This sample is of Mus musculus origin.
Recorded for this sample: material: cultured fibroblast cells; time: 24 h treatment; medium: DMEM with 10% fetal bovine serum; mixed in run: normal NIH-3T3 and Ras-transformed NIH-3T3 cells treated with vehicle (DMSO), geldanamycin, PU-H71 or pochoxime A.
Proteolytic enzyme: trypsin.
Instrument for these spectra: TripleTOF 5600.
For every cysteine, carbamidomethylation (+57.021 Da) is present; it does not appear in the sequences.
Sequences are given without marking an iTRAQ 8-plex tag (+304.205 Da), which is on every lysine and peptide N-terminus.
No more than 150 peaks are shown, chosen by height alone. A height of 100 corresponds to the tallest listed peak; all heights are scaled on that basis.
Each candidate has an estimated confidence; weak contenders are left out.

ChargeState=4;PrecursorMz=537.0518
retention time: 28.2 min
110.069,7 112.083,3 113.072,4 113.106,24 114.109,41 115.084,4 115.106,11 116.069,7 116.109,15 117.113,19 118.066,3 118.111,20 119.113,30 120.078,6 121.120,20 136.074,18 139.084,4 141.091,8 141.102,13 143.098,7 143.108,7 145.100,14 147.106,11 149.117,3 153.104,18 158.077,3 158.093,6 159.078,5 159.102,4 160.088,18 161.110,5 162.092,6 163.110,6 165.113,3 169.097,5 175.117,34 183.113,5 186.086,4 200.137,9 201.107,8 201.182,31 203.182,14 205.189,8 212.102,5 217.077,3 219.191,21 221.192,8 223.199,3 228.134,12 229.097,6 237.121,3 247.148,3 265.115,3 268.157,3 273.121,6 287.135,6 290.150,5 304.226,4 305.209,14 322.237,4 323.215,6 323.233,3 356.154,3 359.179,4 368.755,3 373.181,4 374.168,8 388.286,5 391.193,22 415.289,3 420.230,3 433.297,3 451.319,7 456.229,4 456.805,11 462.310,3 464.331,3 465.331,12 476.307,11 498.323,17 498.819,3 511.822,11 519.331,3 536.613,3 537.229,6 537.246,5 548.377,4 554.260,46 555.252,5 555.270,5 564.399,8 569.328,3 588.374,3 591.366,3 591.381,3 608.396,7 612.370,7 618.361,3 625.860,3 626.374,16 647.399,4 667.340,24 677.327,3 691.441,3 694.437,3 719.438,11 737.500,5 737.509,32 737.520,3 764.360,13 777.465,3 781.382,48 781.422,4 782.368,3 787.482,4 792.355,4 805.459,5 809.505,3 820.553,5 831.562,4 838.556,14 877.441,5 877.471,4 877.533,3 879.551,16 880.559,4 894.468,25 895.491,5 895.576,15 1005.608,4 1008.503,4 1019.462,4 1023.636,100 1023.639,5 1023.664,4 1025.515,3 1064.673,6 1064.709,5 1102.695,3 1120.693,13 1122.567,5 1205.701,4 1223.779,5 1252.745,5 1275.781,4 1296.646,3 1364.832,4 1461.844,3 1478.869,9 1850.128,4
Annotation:
175.117 y_1 +R
290.150 y_2 +D
391.193 y_3 +T
554.260 y_4 +Y
667.340 y_5 +L
781.382 y_6 +N
894.468 y_7 +I
1025.515 y_8 +M
1122.567 y_9 +P
737.509 b_1 +K
838.556 b_2 +T
895.576 b_3 +G
1023.639 b_4 +Q
1120.693 b_5 +P
626.374 b_6^2 +M
1364.832 b_7 +I
1478.869 b_8 +N
158.093 y_1-NH3
273.121 y_2-NH3
373.181 y_3-H2O
374.168 y_3-NH3
764.360 y_6-NH3
877.441 y_7-NH3
820.553 b_2-H2O
1102.695 b_5-H2O
1461.844 b_8-NH3
787.482 b_9-H2O^2
287.135 int(TGQ)
456.229 int(PMIN)
136.074 imm(Y)
113.106 reporter
114.109 reporter
115.106 reporter
116.109 reporter
117.113 reporter
118.111 reporter
119.113 reporter
121.120 reporter
Matches: {"KTGQPMINLYTDR": "99%"}
Modified residues: only the fixed ones
Intensity explained: 43%
Bond coverage: 12 of 12
Stretches of unproven order: none